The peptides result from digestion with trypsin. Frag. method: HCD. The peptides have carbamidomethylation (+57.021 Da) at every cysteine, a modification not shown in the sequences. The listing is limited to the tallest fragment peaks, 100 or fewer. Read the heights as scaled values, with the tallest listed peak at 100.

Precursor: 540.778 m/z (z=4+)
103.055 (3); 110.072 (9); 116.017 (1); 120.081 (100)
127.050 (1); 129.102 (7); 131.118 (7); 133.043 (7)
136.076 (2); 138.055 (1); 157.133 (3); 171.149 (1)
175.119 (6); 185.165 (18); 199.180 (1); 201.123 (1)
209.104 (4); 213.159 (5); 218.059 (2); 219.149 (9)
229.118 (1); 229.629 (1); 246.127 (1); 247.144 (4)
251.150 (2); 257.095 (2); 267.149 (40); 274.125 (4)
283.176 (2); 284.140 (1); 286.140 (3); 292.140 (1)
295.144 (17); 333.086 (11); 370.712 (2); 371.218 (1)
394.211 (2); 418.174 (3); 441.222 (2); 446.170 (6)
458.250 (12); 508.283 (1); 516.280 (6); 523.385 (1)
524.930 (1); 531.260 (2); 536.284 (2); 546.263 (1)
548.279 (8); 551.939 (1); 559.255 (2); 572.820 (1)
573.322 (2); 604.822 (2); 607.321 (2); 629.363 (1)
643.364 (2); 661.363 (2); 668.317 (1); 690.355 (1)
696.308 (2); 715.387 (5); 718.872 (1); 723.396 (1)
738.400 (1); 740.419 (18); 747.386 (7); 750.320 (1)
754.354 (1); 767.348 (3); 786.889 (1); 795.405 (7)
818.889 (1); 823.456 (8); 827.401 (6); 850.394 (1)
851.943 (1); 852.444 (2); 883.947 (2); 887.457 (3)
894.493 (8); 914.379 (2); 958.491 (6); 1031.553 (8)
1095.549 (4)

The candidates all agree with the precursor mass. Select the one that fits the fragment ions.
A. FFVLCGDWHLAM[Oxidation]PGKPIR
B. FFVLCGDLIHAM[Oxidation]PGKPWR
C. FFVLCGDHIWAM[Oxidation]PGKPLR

The answer is B.

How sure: 0.99
Fragment assignments:
y1	175.119
y3	458.250
y3++	229.629
y5	643.364
y6	740.419
y6++	370.712
y7	887.457
y8	958.491
y9	1095.549
y9++	548.279
y10++	604.822
y11++	661.363
y12++	718.872
y13++	747.386
y14++	827.401
y14+++	551.939
y15++	883.947
b2	295.144
b3	394.211
y3-NH3	441.222
y6-NH3	723.396
y7-CH4SO	823.456
y8-CH4SO	894.493
y9-CH4SO	1031.553
y9-CH4SO++	516.280
y10-CH4SO++	572.820
y11-CH4SO++	629.363
y13-CH4SO++	715.387
y14-CH4SO++	795.405
y14-NH3++	818.889
y15-CH4SO++	851.943
a2	267.149
int. VL-CO	185.165
int. DL-CO	201.123
int. HA	209.104
int. VL	213.159
int. CG	218.059
int. FV-CO	219.149
int. DL	229.118
int. FV	247.144
int. IH	251.150
int. PGK	283.176
int. PW	284.140
int. GDL	286.140
int. CGD	333.086
int. LCGD	446.170
imm(H)	110.072
imm(F)	120.081
imm(C(cam))	133.043
y10-CH4SO++ M+1	573.322
y15-CH4SO++ M+1	852.444